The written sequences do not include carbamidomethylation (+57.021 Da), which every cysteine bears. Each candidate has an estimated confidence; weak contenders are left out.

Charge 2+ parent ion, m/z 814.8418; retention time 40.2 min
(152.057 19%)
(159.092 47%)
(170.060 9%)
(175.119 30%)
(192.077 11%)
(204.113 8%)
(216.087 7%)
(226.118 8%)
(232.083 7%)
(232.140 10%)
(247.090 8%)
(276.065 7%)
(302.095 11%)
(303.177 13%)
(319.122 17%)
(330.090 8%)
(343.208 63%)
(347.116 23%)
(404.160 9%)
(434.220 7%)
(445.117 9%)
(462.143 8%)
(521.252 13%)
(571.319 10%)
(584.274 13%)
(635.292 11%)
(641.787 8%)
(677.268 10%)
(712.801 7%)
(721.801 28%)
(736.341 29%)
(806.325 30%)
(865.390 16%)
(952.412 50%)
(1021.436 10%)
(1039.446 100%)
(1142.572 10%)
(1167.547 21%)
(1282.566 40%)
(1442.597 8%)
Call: WCDKSSETNSMAGR
P(correct): 99%
Calculated monoisotopic mass: 1627.6719 Da
Error: -1.7 ppm
Matched intensity: 75%
Backbone bonds with an ion: 13 of 13
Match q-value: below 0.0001
Species: Ruegeria pomeroyi
Peak assignments: y1 175.119; y2 232.140; y3 303.177; y4 434.220; y5 521.252; y6 635.292; y7 736.341; y8 865.390; y9 952.412; y10 1039.446; y11 1167.547; y11^2+ 584.274; y12 1282.566; y12^2+ 641.787; y13 1442.597; y13^2+ 721.801; b2 347.116; b3 462.143; b5 677.268; y10-H2O 1021.436; y13-H2O^2+ 712.801; a2 319.122; precursor-NH3^2+ 806.325; int CD 276.065; int CDK 404.160; immonium W 159.092

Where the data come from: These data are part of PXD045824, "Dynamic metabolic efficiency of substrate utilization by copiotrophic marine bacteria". The study covers Alteromonas macleodii and Ruegeria pomeroyi DSS-3. Sample conditions: strain: DSS-3; material: cells; medium: glucose + acetate. The digestion used trypsin. Mass spectrometer used: Orbitrap Fusion.